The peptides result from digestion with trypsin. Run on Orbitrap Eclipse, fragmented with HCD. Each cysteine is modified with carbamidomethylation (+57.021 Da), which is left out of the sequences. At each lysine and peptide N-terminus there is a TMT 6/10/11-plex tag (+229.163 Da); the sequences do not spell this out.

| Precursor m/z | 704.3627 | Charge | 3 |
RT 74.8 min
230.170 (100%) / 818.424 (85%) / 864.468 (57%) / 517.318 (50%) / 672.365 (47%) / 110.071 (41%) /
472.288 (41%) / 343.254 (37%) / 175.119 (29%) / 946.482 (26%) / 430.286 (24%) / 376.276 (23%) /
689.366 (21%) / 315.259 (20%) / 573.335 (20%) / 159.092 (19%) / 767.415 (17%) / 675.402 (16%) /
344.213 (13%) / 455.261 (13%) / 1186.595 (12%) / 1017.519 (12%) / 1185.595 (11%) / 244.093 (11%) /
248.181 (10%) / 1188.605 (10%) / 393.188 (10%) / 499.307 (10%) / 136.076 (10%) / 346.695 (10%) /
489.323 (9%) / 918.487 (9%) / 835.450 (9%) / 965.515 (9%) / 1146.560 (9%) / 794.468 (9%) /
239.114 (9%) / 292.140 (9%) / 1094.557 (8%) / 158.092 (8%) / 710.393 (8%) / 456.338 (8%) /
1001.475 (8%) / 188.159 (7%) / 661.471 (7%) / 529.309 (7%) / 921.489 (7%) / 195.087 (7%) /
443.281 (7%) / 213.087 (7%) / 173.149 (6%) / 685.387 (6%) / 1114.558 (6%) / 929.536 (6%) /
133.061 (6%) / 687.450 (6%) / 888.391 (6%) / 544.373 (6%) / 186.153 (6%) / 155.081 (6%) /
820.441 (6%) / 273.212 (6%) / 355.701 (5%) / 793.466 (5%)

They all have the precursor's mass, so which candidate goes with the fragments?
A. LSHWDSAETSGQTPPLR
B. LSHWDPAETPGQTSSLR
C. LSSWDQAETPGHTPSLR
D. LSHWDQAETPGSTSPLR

C, peptide LSSWDQAETPGHTPSLR. Series b and y, matched ions: 3 for A, 6 for B, 16 for C and 5 for D.

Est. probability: 99%
Annotation:
Imm-H	110.07
int PG	155.08
y1-NH3	158.09
Imm-W	159.09
y1	175.12
int GH	195.09
tag ion	230.17
int HT	239.11
int DQ	244.09
int PGH	292.14
a1	315.26
b1	343.25
y6-H2O++	346.70
y6++	355.70
int TPGH	393.19
b2	430.29
y4-NH3	455.26
y4	472.29
a3	489.32
b3-H2O	499.31
b3	517.32
y5	573.34
b4-H2O	685.39
y6	710.39
y7	767.42
b5	818.42
y8	864.47
a6	918.49
b6	946.48
y9	965.52
b7	1017.52
y10	1094.56
b8	1146.56